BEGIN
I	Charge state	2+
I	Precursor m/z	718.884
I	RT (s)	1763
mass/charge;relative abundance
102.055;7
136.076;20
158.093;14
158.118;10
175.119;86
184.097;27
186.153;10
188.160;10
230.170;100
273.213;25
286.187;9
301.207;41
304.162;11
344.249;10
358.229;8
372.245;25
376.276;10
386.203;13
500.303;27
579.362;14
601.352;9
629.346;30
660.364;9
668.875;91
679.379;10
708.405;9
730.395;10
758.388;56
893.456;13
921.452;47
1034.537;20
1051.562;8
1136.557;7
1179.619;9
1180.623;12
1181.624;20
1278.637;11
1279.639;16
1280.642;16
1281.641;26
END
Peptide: [TMT6plex]-AAQEEYIK[Succinyl]R
Certainty: fairly high
Other possibilities: -
Formula: C60[13C]4H102N15[15N]O21; Calculated monoisotopic mass: 1435.7510 Da; Matched intensity: 63%; Bond coverage: 8 of 8; Order taken from the database: none
Assigned peaks: y1 +R at 175.119; y4 +YIK[Succinyl] at 679.379; y8 at 1136.557; b1 +[TMT6plex]-A at 301.207; b2 +A at 372.245; b3 +Q at 500.303; b4 +E at 629.346; b5 +E at 758.388; b6 +Y at 921.452; b7 +I at 1034.537; y1-17 at 158.093; y2-17 at 386.203; a1 at 273.213; a2 at 344.249; a4 at 601.352; a5 at 730.395; a6 at 893.456; Imm-E at 102.055; Imm-Y at 136.076; intact tag at 230.170

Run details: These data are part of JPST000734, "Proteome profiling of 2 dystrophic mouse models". The sample was prepared from Mus musculus. Recorded for this sample: strain: C57BL/6 background; material: tibialis anterior muscle; health: mixed: healthy and Duchenne muscular dystrophy models; time: 16 weeks of age; multiplexed genotypes: wild type, mdx, mdx52 (3 mice each); fraction: IEF fraction 36. Digestion: trypsin. Instrument and fragmentation method: Q Exactive, HCD.